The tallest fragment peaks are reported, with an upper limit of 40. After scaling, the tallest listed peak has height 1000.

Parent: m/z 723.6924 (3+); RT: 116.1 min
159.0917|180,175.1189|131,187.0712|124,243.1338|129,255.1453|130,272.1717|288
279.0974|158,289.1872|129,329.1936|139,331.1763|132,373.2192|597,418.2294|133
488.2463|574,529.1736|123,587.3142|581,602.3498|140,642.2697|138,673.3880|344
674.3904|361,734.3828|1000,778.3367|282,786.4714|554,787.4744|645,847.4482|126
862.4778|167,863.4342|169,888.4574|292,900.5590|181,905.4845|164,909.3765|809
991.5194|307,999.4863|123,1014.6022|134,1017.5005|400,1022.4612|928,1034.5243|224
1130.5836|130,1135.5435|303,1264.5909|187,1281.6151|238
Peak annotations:
- y1, 175.12
- internal-DA, 187.07
- internal-IE, 243.13
- y2-NH3, 255.15
- y2, 272.17
- y3, 373.22
- y4, 488.25
- y5, 587.31
- y6, 734.38
- b7, 778.34
- y7-NH3, 888.46
- y7, 905.48
- b8, 909.38
- y8-NH3, 1017.50
- b9, 1022.46
- y8, 1034.52
- y9-NH3, 1130.58
- b10, 1135.54
- b11, 1264.59
Ranked matches:
#1 KSFNDDAMLIEK[Carbamyl]FVDTPR - 0.90
Elemental formula: C95H149N25O31S; Error: -0.8 ppm; Share of listed intensity explained: 61%; Protein: Methylcrotonoyl-CoA carboxylase subunit alpha, mitochondrial (MCCC1, Q96RQ3); Location: 237-254; Organism: Homo sapiens

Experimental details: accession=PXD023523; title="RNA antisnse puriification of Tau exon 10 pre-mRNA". Sample species: Homo sapiens. The sample: strain: SH-SY5Y; material: cells; genotype: stably expressing Tau minigene; treatment: Tau minigene pre-mRNA probe pull-down; extract: RNA antisense purification after UV crosslinking. Protein digestion was performed with trypsin. Instrument = Q Exactive HF; fragmentation = HCD.